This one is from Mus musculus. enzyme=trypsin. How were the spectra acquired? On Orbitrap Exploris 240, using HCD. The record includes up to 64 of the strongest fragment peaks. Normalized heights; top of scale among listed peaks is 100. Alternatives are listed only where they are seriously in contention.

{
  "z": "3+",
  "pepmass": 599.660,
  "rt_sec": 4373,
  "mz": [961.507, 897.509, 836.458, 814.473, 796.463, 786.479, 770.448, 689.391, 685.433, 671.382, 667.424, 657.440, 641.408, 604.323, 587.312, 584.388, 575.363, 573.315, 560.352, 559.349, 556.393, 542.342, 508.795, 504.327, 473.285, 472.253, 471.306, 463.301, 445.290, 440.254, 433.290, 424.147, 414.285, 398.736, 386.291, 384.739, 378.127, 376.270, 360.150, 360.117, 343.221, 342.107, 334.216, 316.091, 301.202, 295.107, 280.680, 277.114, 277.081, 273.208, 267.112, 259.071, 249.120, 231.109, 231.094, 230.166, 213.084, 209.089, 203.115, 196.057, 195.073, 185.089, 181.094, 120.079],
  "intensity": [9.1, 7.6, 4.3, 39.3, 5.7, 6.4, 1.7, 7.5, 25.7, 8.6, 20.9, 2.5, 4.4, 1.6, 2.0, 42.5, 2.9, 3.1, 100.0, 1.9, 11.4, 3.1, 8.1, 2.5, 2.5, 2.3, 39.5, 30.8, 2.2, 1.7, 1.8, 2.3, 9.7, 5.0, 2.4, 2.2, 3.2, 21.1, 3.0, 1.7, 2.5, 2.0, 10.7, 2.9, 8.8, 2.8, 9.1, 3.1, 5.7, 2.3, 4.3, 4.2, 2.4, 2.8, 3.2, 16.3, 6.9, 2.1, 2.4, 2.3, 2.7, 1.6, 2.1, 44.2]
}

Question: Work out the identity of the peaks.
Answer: y1+ +K[TMT6plex] at 376.270, y2+ +S at 463.301, y3+ +P at 560.352, y3++ at 280.680, y4+ +E at 689.391, y5+ +F at 836.458, b1+ +[TMT6plex]-A at 301.202, b2+ +L at 414.285, b3+ +G at 471.306, b4+ +I at 584.388, b5+ +T at 685.433, b6+ +E at 814.473, b7+ +M[Oxidation] at 961.507, y2-H2O+ at 445.290, y3-H2O+ at 542.342, y4-H2O+ at 671.382, b5-H2O+ at 667.424, b6-H2O+ at 796.463, b7-CH4SO+ at 897.509, a1+ at 273.208, a2+ at 386.291, a4+ at 556.393, a5+ at 657.440, a6+ at 786.479, int. PS at 185.089, int. TE-H2O at 213.084, int. TE at 231.094, int. FE-CO at 249.120, int. EM[Oxidation]-H2O at 259.071, int. M[Oxidation]F-CO at 267.112, int. EM[Oxidation] at 277.081, int. FE at 277.114, int. M[Oxidation]F at 295.107, int. TEM[Oxidation]-H2O at 360.117, int. TEM[Oxidation] at 378.127, int. EM[Oxidation]F at 424.147, imm. F at 120.079, whole tag at 230.166

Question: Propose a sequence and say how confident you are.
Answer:
  [TMT6plex]-ALGITEM[Oxidation]FEPSK[TMT6plex] | 99%

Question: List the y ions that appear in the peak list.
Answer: y1, y2, y3, y4 and y5.